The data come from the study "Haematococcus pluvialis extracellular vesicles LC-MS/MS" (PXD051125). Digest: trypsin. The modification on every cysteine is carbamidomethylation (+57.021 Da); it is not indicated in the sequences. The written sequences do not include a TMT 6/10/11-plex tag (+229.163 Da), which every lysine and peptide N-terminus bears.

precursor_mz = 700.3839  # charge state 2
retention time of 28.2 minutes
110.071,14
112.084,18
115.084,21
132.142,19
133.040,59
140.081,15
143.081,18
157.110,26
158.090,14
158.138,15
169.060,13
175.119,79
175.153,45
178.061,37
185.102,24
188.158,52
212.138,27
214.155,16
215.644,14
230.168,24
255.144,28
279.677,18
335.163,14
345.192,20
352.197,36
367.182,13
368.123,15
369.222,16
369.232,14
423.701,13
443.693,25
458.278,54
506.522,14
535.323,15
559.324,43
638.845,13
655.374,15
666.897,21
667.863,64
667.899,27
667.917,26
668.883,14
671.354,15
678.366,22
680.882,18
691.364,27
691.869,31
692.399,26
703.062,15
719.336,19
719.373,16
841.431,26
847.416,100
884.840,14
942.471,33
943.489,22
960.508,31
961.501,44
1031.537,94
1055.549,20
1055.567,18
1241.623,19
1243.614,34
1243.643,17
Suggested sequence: DLTCQLAPPR
Confidence: confident, 99%
PTMs: only the fixed ones
Calculated monoisotopic mass: 1398.7492 Da
Precursor error: +2.9 ppm
Backbone bonds with an ion: 8 of 9
Stretches of unproven order: none
Labelled peaks: 158.090 y1-NH3 | 175.119 y1 | 230.168 intact tag | 255.144 y2-NH3 | 345.192 b1 | 352.197 y3-NH3 | 369.222 y3 | 458.278 b2 | 559.324 b3 | 691.364 precursor-H2O²⁺ | 691.869 precursor-NH3²⁺ | 719.373 b4 | 841.431 y7 | 847.416 b5 | 942.471 y8 | 943.489 b6-NH3 | 960.508 b6 | 1031.537 b7 | 1055.567 y9